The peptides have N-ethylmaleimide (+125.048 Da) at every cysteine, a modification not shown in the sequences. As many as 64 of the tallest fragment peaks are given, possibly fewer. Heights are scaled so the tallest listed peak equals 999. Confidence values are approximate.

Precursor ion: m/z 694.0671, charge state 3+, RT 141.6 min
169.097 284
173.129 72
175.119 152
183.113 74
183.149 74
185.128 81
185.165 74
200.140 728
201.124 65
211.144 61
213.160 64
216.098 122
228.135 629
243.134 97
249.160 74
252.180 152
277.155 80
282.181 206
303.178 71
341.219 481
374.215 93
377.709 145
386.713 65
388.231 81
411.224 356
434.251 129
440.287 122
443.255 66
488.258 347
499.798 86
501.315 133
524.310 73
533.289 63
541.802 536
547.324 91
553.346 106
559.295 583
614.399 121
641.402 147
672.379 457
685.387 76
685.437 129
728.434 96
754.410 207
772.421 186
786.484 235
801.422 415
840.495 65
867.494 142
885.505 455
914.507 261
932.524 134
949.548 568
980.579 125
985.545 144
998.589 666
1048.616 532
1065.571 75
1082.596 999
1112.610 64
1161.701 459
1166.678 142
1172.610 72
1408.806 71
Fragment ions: PA internal 169.097 | IS-CO internal 173.129 | y1 175.119 | IS-H2O internal 183.113 | IP-CO internal 183.149 | AL internal 185.128 | VQ-CO internal 200.140 | IS internal 201.124 | IP internal 211.144 | QS internal 216.098 | VQ internal 228.135 | LE internal 243.134 | IPA internal 282.181 | y2 303.178 | y3 374.215 | b7-H2O²⁺ 377.709 | b7²⁺ 386.713 | PALE internal 411.224 | b8-H2O²⁺ 434.251 | b8²⁺ 443.255 | y4 488.258 | b9²⁺ 499.798 | PALEL internal 524.310 | y10-NH3²⁺ 533.289 | y10²⁺ 541.802 | y5 559.295 | y6 672.379 | b6 685.387 | b7-H2O 754.410 | b7 772.421 | y7 801.422 | b8-H2O 867.494 | b8 885.505 | y8 914.507 | b9-H2O 980.579 | y9 985.545 | b9 998.589 | y10-NH3 1065.571 | y10 1082.596 | b11 1166.678 | b13 1408.806
Candidate peptides:
1) (+42.01)-KISSVQSIIPALELANAQR, probability 0.45

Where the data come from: The sample was sourced from Drosophila melanogaster. Recorded for this sample: strain: S2R+; material: cells; silac mix: Hakai knockdown (heavy) vs lacZ control knockdown (light), forward. Peptides were produced with trypsin as the protease. Fragmentation was carried out by HCD, with Q Exactive Plus as the instrument.